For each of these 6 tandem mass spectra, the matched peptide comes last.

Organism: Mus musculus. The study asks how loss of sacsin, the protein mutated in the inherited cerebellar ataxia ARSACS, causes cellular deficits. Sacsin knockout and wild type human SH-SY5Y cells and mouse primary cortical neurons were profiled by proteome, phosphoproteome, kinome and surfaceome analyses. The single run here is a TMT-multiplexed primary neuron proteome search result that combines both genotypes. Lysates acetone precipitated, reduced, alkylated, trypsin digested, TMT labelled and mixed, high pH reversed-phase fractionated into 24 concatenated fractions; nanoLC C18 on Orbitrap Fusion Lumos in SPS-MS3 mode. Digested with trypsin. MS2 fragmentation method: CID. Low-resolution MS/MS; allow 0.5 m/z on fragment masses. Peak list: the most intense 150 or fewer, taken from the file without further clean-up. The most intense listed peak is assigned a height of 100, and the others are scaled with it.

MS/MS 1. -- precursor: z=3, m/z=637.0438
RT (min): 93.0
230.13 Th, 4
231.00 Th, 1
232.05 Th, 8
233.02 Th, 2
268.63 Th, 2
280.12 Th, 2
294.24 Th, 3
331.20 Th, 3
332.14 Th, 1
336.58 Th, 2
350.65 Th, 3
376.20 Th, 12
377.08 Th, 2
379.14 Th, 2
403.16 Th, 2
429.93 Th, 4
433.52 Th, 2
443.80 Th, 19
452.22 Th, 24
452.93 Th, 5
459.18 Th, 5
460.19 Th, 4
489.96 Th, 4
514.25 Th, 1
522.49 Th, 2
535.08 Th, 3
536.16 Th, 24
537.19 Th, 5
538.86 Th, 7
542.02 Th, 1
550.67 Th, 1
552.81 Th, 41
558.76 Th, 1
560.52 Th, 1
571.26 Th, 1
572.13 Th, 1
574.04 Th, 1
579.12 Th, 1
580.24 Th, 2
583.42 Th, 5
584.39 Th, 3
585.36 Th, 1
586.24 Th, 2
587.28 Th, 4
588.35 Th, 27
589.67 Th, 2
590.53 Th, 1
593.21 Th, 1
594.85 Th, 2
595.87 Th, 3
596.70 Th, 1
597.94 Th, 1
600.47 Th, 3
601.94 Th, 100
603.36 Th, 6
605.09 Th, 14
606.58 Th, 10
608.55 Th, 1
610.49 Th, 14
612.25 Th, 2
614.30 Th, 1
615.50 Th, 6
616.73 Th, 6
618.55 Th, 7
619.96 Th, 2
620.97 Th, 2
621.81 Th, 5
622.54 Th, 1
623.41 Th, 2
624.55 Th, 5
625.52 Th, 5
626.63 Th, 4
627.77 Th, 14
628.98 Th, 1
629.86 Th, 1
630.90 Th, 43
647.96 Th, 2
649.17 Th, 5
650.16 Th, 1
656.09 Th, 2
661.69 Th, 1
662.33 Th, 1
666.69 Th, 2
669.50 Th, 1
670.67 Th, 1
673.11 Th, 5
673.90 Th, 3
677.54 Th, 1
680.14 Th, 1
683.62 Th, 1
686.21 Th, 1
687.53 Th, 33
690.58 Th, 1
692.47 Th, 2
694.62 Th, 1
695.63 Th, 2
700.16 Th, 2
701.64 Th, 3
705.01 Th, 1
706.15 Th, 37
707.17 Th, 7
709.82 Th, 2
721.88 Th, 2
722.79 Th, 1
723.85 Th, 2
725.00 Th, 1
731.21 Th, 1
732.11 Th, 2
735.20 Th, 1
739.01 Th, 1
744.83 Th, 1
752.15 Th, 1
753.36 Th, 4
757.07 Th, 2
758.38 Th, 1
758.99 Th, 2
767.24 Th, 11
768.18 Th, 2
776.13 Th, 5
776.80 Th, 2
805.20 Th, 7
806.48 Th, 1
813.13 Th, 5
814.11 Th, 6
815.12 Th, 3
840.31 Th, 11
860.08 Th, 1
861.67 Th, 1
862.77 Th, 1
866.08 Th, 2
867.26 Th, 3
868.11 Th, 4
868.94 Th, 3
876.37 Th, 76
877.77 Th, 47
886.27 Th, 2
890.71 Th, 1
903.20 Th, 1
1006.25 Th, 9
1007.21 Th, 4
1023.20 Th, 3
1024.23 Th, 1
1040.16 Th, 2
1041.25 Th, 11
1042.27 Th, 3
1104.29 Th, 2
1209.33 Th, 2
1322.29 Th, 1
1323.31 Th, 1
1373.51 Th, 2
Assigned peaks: y1+ (376.20) | y2+ (536.16) | y3+ (649.17) | y4+ (706.15) | y5+ (805.20) | y8++ (605.09) | b1+ (587.28) | b2++ (350.65) | b4+ (886.27) | b4++ (443.80) | b5++ (552.81) | b6++ (601.94) | b8++ (687.53) | b9++ (767.24) | y6-NH3+ (1006.25) | y1+ M+1 (377.08) | y2+ M+1 (537.19) | y3+ M+1 (650.16) | y4+ M+1 (707.17) | y6-NH3+ M+1 (1007.21)
Best candidate: [TMT6plex]-K[TMT6plex]LGEW[Dioxidation]VGLC[Carbamidomethyl]K[TMT6plex]
Reliability: 90%
PTMs: a TMT 6/10/11-plex tag on the N-terminus, a TMT 6/10/11-plex tag on K1, dioxidation on W5, carbamidomethylation on C9 and a TMT 6/10/11-plex tag on K10 | Molecular formula: C78[13C]12H148N17[15N]3O22S | Mass error: -0.8 ppm | Backbone bonds with an ion: 8 of 9 | Source protein: Small ribosomal subunit protein eS12 (Rps12, P63323) | Organism: Mus musculus | Stretches of unproven order: G3-E4

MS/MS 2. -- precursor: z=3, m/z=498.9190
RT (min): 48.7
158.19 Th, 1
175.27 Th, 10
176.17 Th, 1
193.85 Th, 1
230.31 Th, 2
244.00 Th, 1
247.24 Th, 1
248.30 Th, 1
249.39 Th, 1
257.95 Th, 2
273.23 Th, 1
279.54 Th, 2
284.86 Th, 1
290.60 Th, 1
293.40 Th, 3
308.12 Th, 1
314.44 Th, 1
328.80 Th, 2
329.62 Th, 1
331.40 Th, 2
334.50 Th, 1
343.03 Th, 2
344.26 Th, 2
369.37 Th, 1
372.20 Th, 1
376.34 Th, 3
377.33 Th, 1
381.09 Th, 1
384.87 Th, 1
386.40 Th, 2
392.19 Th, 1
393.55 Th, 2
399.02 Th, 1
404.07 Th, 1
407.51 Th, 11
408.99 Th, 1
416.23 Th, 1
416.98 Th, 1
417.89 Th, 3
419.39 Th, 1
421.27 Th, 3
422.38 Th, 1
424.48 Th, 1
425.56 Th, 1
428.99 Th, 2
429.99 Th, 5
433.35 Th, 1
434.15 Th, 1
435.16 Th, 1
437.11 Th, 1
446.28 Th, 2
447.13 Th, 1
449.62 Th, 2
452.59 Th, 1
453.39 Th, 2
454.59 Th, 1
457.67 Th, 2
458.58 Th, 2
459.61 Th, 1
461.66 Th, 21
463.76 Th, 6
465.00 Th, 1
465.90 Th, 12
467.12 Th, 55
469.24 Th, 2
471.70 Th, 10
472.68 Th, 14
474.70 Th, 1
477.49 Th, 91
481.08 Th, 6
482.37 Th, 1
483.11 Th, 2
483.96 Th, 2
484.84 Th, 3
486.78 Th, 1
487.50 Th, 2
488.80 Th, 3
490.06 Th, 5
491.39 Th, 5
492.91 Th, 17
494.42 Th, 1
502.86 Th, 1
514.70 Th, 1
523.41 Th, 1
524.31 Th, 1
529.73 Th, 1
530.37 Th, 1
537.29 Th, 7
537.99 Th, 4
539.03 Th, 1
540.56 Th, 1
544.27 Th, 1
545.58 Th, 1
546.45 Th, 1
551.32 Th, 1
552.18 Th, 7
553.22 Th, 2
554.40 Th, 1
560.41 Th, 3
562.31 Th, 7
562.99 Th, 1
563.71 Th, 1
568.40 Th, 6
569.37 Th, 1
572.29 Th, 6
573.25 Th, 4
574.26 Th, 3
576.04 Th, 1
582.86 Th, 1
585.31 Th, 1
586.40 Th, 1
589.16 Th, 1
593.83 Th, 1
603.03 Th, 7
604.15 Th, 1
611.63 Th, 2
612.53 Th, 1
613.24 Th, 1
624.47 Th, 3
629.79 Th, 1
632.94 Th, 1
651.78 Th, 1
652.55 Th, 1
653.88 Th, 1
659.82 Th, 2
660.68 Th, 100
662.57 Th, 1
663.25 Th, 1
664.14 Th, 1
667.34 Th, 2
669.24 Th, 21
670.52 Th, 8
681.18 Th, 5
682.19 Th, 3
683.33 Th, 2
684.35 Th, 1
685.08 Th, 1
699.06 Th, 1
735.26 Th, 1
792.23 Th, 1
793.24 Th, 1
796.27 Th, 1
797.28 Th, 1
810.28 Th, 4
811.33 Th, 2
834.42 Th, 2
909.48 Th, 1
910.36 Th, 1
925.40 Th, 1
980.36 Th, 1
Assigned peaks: y1+ (175.27) | y3+ (421.27) | y4+ (552.18) | y5+ (681.18) | y6+ (810.28) | b5++ (407.51) | b6++ (471.70) | b7++ (537.29) | b8++ (603.03) | b9++ (660.68) | b3-NH3+ (568.40) | b4-NH3+ (667.34) | precursor-H2O+++ (492.91) | y3+ M+1 (422.38) | y4+ M+1 (553.22) | b3-NH3+ M+1 (569.37) | y5+ M+1 (682.19) | y6+ M+1 (811.33)
Best candidate: [TMT6plex]-RQAVEEMMDR isolated at M+1
Reliability: 99%
PTMs: a TMT 6/10/11-plex tag on the N-terminus | Molecular formula: C57[13C]4H105N18[15N]O20S2 | Backbone bonds with an ion: 6 of 9 | Source protein: Shootin-1 (Shtn1, Q8K2Q9) | Organism: Mus musculus | Stretches of unproven order: R1-V4

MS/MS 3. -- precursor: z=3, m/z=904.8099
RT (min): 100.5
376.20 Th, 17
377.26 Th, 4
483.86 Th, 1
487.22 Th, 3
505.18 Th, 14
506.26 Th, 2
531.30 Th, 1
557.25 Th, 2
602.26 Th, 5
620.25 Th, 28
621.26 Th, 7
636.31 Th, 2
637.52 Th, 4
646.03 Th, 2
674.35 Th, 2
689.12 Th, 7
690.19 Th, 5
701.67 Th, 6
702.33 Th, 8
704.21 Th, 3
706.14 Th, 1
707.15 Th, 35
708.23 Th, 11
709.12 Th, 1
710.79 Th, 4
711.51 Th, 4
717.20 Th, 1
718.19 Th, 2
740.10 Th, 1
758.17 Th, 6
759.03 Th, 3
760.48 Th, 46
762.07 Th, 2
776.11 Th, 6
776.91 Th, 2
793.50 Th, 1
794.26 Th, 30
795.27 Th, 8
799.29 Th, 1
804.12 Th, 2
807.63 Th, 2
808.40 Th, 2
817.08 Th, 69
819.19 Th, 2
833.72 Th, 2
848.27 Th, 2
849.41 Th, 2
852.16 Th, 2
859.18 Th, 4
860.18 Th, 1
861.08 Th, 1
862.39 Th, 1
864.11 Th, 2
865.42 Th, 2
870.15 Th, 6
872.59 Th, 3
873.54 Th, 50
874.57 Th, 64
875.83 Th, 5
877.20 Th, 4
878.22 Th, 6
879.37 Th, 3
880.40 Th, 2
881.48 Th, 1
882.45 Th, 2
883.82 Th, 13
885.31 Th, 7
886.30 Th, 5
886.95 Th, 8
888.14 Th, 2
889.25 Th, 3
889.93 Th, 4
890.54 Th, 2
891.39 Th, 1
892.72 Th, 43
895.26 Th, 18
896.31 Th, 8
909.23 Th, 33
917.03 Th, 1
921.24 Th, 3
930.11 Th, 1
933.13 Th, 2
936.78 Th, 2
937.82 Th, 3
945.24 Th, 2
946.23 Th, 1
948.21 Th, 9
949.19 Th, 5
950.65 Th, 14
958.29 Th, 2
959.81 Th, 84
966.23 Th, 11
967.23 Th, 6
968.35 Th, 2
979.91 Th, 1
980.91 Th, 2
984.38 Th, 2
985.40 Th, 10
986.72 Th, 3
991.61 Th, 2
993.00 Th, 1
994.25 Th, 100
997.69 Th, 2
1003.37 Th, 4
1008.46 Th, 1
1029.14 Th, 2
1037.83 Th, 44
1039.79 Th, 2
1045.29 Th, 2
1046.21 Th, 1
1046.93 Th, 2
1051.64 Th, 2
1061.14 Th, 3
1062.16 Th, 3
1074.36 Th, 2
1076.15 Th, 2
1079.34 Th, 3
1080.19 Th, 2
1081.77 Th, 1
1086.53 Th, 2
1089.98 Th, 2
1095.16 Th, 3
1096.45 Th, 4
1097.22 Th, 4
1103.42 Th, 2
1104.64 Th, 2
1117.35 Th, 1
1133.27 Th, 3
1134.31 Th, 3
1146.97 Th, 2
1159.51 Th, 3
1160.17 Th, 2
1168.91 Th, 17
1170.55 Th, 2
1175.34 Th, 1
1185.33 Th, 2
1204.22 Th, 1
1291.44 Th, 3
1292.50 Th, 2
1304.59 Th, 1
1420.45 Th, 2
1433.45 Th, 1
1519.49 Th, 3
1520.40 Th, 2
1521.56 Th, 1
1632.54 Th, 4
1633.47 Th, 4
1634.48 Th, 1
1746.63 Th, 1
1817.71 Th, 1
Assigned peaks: y1+ (376.20) | y2+ (505.18) | y3+ (620.25) | y4+ (707.15) | y5+ (794.26) | y6+ (895.26) | y7+ (966.23) | y8+ (1079.34) | b12+ (1519.49) | b12++ (760.48) | b13++ (817.08) | b14++ (873.54) | b15++ (909.23) | b16++ (959.81) | b20++ (1168.91) | y2-H2O+ (487.22) | y3-H2O+ (602.26) | y7-H2O+ (948.21) | b6-H2O+ (885.31) | b16-H2O++ (950.65) | b17-H2O++ (994.25) | b18-H2O++ (1037.83) | y1+ M+1 (377.26) | y2+ M+1 (506.26) | y3+ M+1 (621.26) | y4+ M+1 (708.23) | y5+ M+1 (795.27) | b6-H2O+ M+1 (886.30) | y6+ M+1 (896.31) | y7-H2O+ M+1 (949.19) | y7+ M+1 (967.23) | y8+ M+1 (1080.19) | b12+ M+1 (1520.40)
Best candidate: [TMT6plex]-VDLC[Carbamidomethyl]SVTEGTEVILATSSDEK[TMT6plex] isolated at M+1
Reliability: 99%
PTMs: a TMT 6/10/11-plex tag on the N-terminus, carbamidomethylation on C4 and a TMT 6/10/11-plex tag on K21 | Molecular formula: C109[13C]8H197N25[15N]2O43S | Backbone bonds with an ion: 9 of 20 | Source protein: Intraflagellar transport protein 25 homolog (Ift25, Q9D6H2) | Organism: Mus musculus | Stretches of unproven order: V1-V12

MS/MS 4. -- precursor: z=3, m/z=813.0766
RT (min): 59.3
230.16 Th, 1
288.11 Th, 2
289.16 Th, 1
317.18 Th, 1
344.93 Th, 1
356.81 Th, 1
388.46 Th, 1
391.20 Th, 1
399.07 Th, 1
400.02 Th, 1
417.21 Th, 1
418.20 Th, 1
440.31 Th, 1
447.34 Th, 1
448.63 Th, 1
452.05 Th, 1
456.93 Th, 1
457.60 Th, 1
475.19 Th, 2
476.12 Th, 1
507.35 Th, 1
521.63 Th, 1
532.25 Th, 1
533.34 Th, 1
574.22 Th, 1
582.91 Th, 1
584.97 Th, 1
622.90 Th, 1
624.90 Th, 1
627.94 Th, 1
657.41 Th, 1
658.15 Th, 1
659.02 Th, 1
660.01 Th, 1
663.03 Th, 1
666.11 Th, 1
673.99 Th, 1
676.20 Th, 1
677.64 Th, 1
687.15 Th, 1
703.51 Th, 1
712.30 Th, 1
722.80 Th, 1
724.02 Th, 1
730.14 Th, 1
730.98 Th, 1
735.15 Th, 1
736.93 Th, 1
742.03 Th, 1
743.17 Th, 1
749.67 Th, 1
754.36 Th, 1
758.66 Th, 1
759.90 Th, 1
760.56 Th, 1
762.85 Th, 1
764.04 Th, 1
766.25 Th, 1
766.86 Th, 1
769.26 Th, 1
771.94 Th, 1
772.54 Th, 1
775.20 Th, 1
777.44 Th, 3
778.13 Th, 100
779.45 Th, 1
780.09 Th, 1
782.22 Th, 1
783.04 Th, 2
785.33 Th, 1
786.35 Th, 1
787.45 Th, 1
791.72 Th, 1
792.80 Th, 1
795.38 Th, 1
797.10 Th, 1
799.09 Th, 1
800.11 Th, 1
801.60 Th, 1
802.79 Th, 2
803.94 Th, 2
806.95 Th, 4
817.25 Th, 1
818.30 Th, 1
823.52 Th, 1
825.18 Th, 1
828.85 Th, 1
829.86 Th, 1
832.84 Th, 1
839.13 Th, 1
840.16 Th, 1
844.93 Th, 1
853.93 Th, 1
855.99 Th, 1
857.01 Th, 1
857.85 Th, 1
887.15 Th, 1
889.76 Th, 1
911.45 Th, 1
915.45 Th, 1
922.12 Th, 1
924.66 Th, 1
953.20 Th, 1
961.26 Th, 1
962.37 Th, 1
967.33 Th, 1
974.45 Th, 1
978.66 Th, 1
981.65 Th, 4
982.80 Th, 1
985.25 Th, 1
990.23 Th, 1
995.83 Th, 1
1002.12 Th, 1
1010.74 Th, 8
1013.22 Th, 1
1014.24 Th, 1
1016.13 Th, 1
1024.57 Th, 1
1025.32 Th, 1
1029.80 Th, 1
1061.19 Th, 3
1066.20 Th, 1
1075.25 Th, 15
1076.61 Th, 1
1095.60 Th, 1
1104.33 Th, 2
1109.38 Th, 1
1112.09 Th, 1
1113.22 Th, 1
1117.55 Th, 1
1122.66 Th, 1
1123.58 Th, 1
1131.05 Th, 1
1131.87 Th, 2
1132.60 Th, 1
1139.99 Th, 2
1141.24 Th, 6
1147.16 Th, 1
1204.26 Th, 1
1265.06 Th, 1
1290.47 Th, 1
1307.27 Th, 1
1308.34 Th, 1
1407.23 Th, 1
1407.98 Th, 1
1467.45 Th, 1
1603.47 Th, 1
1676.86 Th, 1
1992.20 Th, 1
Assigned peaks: y17++ (981.65) | b17++ (1010.74) | b18++ (1075.25) | precursor-H2O+++ (806.95)
Best candidate: [TMT6plex]-SASPSASPVVC[Carbamidomethyl]YQANRDELR isolated at M+1
Reliability: 90%
PTMs: a TMT 6/10/11-plex tag on the N-terminus and carbamidomethylation on C11 | Molecular formula: C99[13C]4H167N30[15N]O35S | Backbone bonds with an ion: 3 of 19 | Source protein: Follistatin-related protein 1 (Fstl1, Q62356) | Organism: Mus musculus | Stretches of unproven order: S1-S3, P4-D17, L19-R20

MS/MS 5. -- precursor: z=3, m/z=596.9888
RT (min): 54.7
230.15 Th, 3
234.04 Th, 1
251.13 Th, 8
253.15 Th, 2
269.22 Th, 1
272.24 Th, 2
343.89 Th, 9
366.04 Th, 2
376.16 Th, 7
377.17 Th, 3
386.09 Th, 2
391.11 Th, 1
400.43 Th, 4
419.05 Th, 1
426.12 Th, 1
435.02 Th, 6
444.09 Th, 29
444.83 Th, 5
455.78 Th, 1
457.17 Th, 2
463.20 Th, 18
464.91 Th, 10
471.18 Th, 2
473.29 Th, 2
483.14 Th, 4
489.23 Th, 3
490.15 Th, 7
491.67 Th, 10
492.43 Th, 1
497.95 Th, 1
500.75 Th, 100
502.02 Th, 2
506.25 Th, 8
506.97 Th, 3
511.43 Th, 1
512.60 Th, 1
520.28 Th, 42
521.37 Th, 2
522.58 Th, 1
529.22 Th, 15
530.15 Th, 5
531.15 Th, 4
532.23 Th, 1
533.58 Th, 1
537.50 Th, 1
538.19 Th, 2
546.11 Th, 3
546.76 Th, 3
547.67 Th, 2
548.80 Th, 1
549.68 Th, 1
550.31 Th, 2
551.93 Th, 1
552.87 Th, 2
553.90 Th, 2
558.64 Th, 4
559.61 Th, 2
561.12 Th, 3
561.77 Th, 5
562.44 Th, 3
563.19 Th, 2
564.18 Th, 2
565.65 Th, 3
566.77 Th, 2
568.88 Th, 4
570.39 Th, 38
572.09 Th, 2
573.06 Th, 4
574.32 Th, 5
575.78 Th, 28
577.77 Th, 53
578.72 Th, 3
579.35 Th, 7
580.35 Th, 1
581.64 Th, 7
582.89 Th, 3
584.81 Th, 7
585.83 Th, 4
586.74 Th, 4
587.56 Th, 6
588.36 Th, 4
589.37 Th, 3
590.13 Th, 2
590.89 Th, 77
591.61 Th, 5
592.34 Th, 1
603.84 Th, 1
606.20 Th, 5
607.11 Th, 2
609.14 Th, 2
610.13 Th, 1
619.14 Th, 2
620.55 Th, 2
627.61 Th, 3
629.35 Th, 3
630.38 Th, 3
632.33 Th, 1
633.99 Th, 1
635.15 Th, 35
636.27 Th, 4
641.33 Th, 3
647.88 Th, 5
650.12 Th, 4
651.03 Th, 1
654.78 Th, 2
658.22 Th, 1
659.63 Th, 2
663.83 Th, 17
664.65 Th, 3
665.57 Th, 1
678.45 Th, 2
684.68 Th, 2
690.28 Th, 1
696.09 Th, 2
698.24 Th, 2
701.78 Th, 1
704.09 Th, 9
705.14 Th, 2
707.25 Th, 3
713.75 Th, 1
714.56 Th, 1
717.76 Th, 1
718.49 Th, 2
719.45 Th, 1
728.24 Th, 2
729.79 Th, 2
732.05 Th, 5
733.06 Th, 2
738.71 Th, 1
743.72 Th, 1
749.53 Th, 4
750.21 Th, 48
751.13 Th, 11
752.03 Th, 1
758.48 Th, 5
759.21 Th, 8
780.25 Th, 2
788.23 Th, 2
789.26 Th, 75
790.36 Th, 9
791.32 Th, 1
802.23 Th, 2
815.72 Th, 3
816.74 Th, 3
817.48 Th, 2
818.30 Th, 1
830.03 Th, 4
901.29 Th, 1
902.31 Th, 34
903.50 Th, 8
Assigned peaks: y1+ (376.16) | y2+ (463.20) | y4+ (635.15) | y5+ (750.21) | y6++ (444.09) | y7++ (500.75) | b2+ (490.15) | b5+ (789.26) | b6+ (902.31) | b7++ (520.28) | b8++ (577.77) | b10++ (663.83) | y7-H2O++ (491.67) | precursor-H2O+++ (590.89) | y4+ M+1 (636.27) | y5+ M+1 (751.13) | b5+ M+1 (790.36) | b6+ M+1 (903.50)
Best candidate: [TMT6plex]-FLPSDLHN[Deamidated]GDSK[TMT6plex]
Reliability: 95%
PTMs: a TMT 6/10/11-plex tag on the N-terminus, deamidation on N8 and a TMT 6/10/11-plex tag on K12 | Molecular formula: C74[13C]8H127N17[15N]2O25 | Mass error: -0.8 ppm | Backbone bonds with an ion: 7 of 11 | Source protein: Sulfotransferase 4A1 (Sult4a1, P63046) | Organism: Mus musculus | Stretches of unproven order: F1-L2, P3-D5, G9-D10

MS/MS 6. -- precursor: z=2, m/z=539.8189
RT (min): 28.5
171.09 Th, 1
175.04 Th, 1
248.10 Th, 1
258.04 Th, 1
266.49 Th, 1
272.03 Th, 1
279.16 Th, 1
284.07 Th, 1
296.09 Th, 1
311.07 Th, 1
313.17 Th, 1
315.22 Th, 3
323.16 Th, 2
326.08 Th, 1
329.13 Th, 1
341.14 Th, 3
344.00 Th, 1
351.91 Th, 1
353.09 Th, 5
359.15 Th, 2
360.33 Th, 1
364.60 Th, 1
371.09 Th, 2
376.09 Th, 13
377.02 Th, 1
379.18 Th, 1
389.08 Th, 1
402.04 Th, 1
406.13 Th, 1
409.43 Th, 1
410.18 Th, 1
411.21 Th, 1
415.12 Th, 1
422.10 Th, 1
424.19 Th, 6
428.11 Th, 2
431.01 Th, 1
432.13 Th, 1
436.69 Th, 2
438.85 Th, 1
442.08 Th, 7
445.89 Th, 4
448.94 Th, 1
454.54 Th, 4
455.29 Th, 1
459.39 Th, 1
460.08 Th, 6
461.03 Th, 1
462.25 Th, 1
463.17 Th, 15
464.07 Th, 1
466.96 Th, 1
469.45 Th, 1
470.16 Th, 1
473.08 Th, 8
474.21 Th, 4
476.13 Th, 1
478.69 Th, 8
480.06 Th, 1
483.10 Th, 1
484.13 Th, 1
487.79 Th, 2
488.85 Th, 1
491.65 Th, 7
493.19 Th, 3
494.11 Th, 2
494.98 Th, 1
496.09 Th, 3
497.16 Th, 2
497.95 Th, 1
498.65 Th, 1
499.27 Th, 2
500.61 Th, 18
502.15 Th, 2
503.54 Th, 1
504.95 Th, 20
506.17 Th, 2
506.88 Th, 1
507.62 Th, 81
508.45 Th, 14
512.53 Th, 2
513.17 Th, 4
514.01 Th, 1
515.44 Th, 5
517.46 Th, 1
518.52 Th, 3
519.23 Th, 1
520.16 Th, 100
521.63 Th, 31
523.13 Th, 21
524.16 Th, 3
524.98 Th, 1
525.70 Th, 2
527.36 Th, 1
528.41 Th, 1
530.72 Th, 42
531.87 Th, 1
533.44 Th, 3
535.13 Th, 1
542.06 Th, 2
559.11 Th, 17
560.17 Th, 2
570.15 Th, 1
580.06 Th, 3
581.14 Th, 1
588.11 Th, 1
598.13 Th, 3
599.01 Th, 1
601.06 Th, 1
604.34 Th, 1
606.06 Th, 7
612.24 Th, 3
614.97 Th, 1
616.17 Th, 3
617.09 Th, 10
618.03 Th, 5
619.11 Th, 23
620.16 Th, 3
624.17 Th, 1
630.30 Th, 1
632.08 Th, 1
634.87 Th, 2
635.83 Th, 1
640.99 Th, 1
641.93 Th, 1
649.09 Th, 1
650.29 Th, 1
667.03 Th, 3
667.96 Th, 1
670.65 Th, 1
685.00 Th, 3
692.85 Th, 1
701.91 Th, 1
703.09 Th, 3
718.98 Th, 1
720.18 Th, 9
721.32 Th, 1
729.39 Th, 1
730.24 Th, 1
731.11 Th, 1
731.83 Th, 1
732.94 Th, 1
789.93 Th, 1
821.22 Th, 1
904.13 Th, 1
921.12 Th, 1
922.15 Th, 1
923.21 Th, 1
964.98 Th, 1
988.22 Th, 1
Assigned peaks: y1+ (376.09) | y2+ (463.17) | y3+ (520.16) | y4+ (619.11) | y5+ (720.18) | b5+ (460.08) | b6+ (559.11) | b7+ (616.17) | b4-H2O+ (341.14) | b5-H2O+ (442.08) | b7-H2O+ (598.13) | precursor-H2O++ (530.72) | y1+ M+1 (377.02) | b5+ M+1 (461.03) | y2+ M+1 (464.07) | b6+ M+1 (560.17) | b7-H2O+ M+1 (599.01) | y4+ M+1 (620.16) | y5+ M+1 (721.32)
Best candidate: LGSTTVGSK[TMT6plex]
Reliability: 99%
PTMs: a TMT 6/10/11-plex tag on K9 | Molecular formula: C43[13C]4H84N11[15N]O16 | Mass error: -0.0 ppm | Backbone bonds with an ion: 5 of 8 | Source protein: Serine/threonine-protein kinase MARK1 (Mark1, Q8VHJ5) | Organism: Mus musculus | Stretches of unproven order: L1-T4